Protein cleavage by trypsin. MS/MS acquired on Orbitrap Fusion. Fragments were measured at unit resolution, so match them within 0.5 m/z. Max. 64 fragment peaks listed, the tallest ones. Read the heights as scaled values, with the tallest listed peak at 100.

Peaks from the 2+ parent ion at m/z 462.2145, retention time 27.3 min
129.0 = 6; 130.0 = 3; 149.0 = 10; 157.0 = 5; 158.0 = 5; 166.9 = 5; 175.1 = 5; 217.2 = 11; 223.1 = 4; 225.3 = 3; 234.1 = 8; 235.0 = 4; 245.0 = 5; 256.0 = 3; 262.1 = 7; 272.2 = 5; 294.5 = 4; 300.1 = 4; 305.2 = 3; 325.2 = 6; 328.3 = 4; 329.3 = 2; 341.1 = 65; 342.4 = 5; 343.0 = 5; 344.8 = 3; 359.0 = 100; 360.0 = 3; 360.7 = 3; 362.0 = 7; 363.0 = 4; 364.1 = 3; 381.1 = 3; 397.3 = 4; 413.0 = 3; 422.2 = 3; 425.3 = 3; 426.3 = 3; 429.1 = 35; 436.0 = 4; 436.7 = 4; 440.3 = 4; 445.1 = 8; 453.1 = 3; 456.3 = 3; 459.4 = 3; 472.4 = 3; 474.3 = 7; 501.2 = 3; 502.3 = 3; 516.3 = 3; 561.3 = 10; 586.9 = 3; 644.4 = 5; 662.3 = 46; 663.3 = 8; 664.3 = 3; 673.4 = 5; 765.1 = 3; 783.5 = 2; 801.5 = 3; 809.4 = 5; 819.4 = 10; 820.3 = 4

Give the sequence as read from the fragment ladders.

With m/z 462.2145 and charge 2+, the precursor has a neutral mass of 922.414 Da.

y ions: C-terminus first, starting mass water plus a proton (19.018):
y1 175.1: +156.1 = R
y2 272.2: +97.1 = P
y4 474.3: +202.1 = possibly A + M, or D + S, or T + T (order not shown)
y5 561.3: +87.0 = S
y6 662.3: +101.0 = T
y7 809.4: +147.1 = F
From the last y ion to the whole peptide (MH+): 114.0 = N

Putting the steps together: NFTS[gap 202.1]PR. This is not a full sequence.

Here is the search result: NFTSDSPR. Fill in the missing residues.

Gap 202.1 -> DS (202.059)
The peptide's calculated mass is 922.414 Da.

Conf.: 0.99
Fragment assignments:
* 175.1 = y1
* 272.2 = y2
* 474.3 = y4
* 561.3 = y5
* 662.3 = y6
* 809.4 = y7
* 262.1 = b2
* 341.1 = y3-H2O
* 456.3 = y4-H2O
* 245.0 = b2-NH3
* 234.1 = a2
* 663.3 = y6+i